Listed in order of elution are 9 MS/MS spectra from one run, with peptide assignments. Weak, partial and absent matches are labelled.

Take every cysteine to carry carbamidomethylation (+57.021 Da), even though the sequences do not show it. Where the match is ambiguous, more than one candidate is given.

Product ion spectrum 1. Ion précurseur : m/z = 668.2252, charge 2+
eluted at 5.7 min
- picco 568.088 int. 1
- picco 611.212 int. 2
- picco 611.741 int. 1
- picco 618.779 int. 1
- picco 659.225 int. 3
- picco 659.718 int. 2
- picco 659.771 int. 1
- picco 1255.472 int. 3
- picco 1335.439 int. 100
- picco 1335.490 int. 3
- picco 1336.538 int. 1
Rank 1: DRDGY[Phospho]S[Phospho]YGSR (0.15) or DRDGY[Phospho]SYGS[Phospho]R (0.10) or DRDGY[Phospho]SY[Phospho]GSR (0.10) or DRDGYS[Phospho]Y[Phospho]GSR (0.10) or another sequence or form (0.55)
Explained peaks for the first candidate:
ion	m/z
precursor	1335.439
precursor-H2O++	659.225
precursor-NH3++	659.718

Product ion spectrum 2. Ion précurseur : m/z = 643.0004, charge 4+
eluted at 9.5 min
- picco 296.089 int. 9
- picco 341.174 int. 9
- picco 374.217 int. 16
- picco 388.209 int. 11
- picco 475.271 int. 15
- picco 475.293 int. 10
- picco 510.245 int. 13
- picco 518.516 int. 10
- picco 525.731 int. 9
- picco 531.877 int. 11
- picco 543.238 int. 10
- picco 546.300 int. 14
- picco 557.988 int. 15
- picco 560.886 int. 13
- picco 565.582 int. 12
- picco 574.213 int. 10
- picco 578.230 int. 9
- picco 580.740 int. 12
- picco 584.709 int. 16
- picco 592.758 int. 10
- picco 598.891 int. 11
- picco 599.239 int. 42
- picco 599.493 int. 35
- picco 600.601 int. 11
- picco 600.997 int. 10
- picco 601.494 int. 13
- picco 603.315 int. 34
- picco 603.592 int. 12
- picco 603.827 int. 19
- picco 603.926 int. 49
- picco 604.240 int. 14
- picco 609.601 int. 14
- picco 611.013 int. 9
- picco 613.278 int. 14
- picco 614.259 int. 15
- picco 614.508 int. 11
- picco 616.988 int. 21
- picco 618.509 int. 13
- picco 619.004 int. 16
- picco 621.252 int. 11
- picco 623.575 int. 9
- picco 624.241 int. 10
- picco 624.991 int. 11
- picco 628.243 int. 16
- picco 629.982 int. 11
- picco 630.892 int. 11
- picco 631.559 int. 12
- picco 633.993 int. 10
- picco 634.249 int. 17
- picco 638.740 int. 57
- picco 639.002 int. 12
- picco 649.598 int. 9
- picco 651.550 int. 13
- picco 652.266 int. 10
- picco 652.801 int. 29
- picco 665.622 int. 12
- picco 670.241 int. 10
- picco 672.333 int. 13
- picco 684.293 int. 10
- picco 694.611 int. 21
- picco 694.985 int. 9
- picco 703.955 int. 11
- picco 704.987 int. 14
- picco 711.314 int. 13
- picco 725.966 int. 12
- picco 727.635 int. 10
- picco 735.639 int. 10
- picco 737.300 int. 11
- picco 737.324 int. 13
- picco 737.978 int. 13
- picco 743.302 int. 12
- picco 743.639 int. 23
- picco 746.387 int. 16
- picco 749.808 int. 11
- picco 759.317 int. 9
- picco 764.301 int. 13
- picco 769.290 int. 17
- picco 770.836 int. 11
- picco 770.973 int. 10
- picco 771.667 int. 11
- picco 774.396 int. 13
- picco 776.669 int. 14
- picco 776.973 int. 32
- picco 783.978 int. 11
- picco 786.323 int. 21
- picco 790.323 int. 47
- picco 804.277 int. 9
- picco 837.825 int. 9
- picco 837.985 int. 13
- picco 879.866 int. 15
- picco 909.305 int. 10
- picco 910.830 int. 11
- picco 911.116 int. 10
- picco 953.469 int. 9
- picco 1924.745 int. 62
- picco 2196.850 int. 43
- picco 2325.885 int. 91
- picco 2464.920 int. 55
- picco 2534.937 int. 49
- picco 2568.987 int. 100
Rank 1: NEEDEGHSNSS[Phospho]PRHS[Phospho]EAATAQR (0.65) or NEEDEGHSNS[Phospho]SPRHS[Phospho]EAATAQR (0.15) or NEEDEGHS[Phospho]NSSPRHS[Phospho]EAATAQR (0.10)
Explained peaks for the first candidate:
ion	m/z
precursor	2568.987
y(20)	2325.885
precursor-NH3++++	638.740
y(19)	2196.850
y(11)-H3PO4++	603.315
y(18)+++	694.611
y(7)	746.387
b(11)-H3PO4++	584.709
y(3)	374.217
y(4)	475.271
y(15)++	879.866
y(5)	546.300
b(16)+++	651.550
precursor-H3PO4++++	618.509
y(9)++	525.731

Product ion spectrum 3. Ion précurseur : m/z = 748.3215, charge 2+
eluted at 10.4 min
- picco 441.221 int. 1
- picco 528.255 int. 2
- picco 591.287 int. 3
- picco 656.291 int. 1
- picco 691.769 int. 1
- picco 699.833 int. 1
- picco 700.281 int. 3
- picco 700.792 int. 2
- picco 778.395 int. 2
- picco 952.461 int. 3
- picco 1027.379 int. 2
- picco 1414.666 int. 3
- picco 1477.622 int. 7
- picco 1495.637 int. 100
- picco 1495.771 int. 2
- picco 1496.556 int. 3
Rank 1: AY[Phospho]TQSSHLSEHR (0.85) or another sequence or form (0.15)
Stretches of unproven order: A1-Y2, T3-Q4, H7-L8, E10-R12
Explained peaks:
ion	m/z
precursor	1495.637
y(10)++	591.287
y(8)	952.461
y(4)	528.255
y(6)	778.395
y(3)	441.221

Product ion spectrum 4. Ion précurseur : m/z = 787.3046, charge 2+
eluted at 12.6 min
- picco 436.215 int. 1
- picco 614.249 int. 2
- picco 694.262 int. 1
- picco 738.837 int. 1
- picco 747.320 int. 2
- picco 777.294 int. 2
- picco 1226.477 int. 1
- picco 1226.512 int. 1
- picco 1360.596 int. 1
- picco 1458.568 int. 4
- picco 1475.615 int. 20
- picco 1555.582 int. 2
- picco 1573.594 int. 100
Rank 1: DGYGGS[Phospho]RDSYSSSR (0.20) or DGYGGSRDS[Phospho]YSSSR (0.20) or DGY[Phospho]GGSRDSYSSSR (0.10) or DGYGGSRDSY[Phospho]SSSR (0.05) or another sequence or form (0.45)
Explained peaks for the first candidate:
ion	m/z
precursor	1573.594
y(13)	1458.568
y(13)-H3PO4	1360.596
y(4)	436.215

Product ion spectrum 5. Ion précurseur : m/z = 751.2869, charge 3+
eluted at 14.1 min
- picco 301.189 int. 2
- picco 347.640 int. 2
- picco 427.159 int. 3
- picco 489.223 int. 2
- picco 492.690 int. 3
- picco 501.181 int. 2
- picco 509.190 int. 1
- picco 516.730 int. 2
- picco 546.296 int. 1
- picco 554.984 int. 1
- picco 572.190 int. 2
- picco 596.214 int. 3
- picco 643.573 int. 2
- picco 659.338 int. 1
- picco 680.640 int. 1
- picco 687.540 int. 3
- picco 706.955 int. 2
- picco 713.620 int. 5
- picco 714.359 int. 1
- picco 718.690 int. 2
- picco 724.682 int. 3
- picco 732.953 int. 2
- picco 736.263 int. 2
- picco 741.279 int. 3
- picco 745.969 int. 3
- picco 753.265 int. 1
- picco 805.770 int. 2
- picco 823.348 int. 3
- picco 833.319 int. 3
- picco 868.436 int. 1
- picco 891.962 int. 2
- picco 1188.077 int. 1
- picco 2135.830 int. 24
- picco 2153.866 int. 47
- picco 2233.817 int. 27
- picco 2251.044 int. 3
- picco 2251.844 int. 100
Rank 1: QRGS[Phospho]ETDTDSEIHESAS[Phospho]DK (0.25) or QRGS[Phospho]ETDTDSEIHES[Phospho]ASDK (0.25) or another sequence or form (0.50)
Explained peaks for the first candidate:
ion	m/z
precursor	2251.844
y(7)++	427.159
b(14)++	833.319
y(15)-H3PO4++	823.348
y(5)-H3PO4	489.223
b(4)	509.190

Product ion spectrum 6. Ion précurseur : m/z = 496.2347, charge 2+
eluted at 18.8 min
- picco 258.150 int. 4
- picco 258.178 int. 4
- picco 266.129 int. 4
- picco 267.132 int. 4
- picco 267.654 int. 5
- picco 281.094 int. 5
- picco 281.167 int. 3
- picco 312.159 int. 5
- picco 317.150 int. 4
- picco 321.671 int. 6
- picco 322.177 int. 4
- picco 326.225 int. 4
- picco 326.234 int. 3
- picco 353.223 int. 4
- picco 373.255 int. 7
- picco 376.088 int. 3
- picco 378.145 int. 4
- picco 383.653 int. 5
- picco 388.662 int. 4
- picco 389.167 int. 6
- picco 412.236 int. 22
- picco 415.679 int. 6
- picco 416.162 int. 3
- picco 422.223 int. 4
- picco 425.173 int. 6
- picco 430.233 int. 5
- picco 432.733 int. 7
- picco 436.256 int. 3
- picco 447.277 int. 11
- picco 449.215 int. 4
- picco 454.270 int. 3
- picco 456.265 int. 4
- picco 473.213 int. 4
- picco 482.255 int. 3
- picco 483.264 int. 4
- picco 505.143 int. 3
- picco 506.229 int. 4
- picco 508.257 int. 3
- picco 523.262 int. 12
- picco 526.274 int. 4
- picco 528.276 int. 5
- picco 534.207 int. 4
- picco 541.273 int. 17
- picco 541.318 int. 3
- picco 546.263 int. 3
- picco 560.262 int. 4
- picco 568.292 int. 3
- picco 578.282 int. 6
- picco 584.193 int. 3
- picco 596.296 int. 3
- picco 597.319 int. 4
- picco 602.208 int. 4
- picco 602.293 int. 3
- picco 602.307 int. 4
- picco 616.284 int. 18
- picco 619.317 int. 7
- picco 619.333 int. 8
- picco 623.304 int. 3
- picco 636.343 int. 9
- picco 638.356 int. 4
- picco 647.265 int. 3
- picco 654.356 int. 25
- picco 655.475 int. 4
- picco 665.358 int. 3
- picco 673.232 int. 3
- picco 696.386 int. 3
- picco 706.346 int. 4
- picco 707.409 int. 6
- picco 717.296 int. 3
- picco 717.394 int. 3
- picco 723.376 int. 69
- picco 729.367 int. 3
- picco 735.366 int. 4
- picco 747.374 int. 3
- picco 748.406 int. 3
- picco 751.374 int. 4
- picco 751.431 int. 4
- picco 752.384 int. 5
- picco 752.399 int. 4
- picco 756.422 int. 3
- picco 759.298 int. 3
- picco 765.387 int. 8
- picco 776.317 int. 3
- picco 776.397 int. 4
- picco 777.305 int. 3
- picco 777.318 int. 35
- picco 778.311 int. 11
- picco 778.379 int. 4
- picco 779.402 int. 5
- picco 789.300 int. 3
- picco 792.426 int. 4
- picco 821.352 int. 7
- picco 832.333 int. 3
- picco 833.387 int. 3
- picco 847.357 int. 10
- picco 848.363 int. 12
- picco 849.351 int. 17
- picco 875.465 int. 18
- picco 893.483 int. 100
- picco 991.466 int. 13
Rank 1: GLS[Phospho]LEHQK (0.99)
Stretches of unproven order: G1-L2, E5-H6, Q7-K8
Explained peaks:
ion	m/z
y(6)-H3PO4	723.376
y(5)	654.356
y(4)	541.273
precursor	991.466
y(4)-H2O	523.262
y(5)-H2O	636.343
y(6)	821.352
b(6)-H3PO4	619.317
b(5)-H3PO4	482.255
b(6)	717.296
b(7)-H3PO4	747.374

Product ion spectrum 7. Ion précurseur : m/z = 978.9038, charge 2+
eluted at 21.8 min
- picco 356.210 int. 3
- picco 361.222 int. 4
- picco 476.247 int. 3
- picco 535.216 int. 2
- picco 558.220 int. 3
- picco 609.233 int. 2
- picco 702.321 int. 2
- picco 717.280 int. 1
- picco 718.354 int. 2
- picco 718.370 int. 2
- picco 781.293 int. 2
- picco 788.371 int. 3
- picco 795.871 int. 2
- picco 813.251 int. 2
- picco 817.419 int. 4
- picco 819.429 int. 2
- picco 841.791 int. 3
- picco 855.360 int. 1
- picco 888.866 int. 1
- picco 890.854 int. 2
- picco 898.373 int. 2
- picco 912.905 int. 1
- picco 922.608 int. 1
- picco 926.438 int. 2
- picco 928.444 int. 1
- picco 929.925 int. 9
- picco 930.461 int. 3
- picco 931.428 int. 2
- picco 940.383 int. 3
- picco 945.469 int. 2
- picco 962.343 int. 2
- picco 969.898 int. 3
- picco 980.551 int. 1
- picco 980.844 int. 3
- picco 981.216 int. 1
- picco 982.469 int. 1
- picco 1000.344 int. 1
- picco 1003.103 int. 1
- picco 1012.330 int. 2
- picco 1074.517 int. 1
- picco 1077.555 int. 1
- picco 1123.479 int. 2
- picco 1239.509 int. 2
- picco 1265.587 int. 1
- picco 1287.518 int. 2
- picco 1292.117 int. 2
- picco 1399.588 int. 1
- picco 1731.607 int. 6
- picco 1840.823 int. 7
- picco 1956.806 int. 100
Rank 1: YSSGYSS[Phospho]AEQVNQDVSR (0.45) or YSSGYS[Phospho]SAEQVNQDVSR (0.45)
Explained peaks for the first candidate:
ion	m/z
precursor	1956.806
y(7)	817.419
y(3)	361.222
b(5)	558.220
y(4)	476.247
precursor-H2O++	969.898
y(6)	718.354
b(9)	1012.330
y(8)	945.469
y(16)-NH3++	888.866
y(8)-NH3	928.444
y(9)	1074.517
y(12)	1399.588

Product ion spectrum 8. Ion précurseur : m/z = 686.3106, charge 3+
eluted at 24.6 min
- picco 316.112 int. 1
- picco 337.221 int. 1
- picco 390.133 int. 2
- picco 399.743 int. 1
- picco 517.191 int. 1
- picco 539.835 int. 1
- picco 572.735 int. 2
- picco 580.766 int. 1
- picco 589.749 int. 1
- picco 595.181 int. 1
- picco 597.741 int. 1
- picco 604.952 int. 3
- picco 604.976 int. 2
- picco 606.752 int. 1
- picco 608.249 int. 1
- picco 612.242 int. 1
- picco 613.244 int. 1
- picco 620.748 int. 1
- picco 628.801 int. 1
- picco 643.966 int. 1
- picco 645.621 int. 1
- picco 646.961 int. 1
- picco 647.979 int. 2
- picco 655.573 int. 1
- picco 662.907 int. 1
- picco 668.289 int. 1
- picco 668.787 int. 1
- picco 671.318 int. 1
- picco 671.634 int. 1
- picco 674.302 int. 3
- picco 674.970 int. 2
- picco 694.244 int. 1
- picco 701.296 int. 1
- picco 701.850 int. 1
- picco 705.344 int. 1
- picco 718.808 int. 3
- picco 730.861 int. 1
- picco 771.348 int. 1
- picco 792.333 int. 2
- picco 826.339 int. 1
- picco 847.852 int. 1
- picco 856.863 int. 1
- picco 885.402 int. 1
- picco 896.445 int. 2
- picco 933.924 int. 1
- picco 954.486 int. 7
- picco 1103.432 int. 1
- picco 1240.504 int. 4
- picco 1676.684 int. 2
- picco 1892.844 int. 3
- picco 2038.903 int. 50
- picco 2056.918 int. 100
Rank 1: EDGSKY[Phospho]ETIHLTEEPTK (0.75) or EDGS[Phospho]KYETIHLTEEPTK (0.10)
Explained peaks for the first candidate:
ion	m/z
precursor	2056.918
y(8)	954.486
b(10)	1240.504
b(12)-H2O++	718.808
y(15)+++	604.952
b(13)++	792.333
b(14)-H2O++	847.852
b(14)++	856.863
b(9)	1103.432
b(11)-NH3++	668.787
b(11)-H2O++	668.289
b(10)-NH3++	612.242
b(10)++	620.748

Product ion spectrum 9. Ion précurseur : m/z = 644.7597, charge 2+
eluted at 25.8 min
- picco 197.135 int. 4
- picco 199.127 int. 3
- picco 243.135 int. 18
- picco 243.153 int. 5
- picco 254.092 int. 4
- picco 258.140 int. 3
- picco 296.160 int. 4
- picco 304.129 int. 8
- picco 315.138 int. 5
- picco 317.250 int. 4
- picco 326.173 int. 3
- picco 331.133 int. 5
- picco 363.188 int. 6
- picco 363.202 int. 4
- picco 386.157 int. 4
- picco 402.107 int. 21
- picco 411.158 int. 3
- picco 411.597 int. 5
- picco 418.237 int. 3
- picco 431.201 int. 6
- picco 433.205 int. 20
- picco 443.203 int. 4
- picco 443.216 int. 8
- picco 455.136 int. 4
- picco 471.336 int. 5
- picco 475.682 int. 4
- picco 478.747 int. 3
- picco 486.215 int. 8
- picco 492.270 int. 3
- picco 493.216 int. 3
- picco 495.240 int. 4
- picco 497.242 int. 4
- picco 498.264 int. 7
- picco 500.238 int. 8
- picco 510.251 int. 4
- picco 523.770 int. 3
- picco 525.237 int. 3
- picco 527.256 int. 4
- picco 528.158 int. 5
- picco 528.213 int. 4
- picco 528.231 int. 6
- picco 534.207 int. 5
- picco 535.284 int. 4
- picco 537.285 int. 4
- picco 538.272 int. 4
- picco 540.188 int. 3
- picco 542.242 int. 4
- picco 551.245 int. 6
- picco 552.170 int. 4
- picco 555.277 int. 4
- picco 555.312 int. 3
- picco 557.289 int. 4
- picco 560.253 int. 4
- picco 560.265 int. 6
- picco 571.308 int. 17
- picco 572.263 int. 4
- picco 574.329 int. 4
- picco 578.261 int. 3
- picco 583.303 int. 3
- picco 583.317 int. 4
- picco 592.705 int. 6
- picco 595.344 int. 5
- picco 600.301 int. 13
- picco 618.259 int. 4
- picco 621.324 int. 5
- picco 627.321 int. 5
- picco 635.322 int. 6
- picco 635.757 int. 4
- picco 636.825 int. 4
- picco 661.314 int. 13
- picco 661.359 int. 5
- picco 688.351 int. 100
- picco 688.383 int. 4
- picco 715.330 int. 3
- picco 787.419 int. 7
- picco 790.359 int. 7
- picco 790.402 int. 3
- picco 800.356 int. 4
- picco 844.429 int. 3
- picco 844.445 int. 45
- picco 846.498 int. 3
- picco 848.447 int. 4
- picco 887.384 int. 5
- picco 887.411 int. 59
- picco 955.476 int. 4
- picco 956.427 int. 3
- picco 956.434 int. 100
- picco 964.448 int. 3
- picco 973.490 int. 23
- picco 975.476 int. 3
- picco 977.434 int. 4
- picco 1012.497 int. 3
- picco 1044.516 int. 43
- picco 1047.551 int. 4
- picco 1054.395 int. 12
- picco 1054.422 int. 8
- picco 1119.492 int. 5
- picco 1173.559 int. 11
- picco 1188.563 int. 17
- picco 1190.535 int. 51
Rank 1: AYS[Phospho]PEDLEER (0.99)
Stretches of unproven order: A1-S3, D6-L7, E8-R10
Explained peaks:
ion	m/z
y(8)-H3PO4	956.434
y(7)	887.411
b(3)	402.107
y(3)	433.205
y(5)	661.314
b(3)-H3PO4	304.129
y(6)	790.359
y(9)-H3PO4	1119.492
b(8)-H3PO4	887.384
precursor-H2O++	635.757
y(9)-H3PO4++	560.253

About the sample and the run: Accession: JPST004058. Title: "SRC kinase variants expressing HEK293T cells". Organism of origin: Homo sapiens. Enzyme used for proteolysis: trypsin.